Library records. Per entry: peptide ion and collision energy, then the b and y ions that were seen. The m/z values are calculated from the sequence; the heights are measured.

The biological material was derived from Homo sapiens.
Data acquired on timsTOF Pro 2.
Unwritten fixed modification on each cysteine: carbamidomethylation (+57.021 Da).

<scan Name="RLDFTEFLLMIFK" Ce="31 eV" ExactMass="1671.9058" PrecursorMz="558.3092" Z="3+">
<ms2>
<ion x="1040.5850" intensity="73" assignment="y8"/>
<ion x="1022.5306" intensity="52" assignment="b8"/>
<ion x="911.5423" intensity="26" assignment="y7"/>
<ion x="909.4465" intensity="15" assignment="b7"/>
<ion x="764.4739" intensity="45" assignment="y6"/>
<ion x="762.3781" intensity="64" assignment="b6"/>
<ion x="651.3898" intensity="100" assignment="y5"/>
<ion x="633.3355" intensity="82" assignment="b5"/>
<ion x="538.3058" intensity="55" assignment="y4"/>
<ion x="532.2878" intensity="42" assignment="b4"/>
<ion x="385.2194" intensity="11" assignment="b3"/>
</ms2>
</scan>

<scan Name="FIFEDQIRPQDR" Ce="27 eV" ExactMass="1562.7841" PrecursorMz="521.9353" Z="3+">
<ms2>
<ion x="708.8651" intensity="17" assignment="y11^2+"/>
<ion x="652.3231" intensity="100" assignment="y10^2+"/>
<ion x="652.2977" intensity="24" assignment="b5"/>
<ion x="578.7889" intensity="55" assignment="y9^2+"/>
<ion x="515.2573" intensity="16" assignment="y4"/>
<ion x="514.2676" intensity="16" assignment="y8^2+"/>
<ion x="456.7541" intensity="15" assignment="y7^2+"/>
<ion x="336.1828" intensity="22" assignment="y5^2+"/>
<ion x="261.1598" intensity="17" assignment="b2"/>
</ms2>
</scan>

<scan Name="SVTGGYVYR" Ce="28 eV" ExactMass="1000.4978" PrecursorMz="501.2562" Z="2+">
<ms2>
<ion x="815.4046" intensity="96" assignment="y7"/>
<ion x="714.3569" intensity="100" assignment="y6"/>
<ion x="657.3355" intensity="32" assignment="y5"/>
<ion x="600.3140" intensity="39" assignment="y4"/>
<ion x="437.2507" intensity="51" assignment="y3"/>
</ms2>
</scan>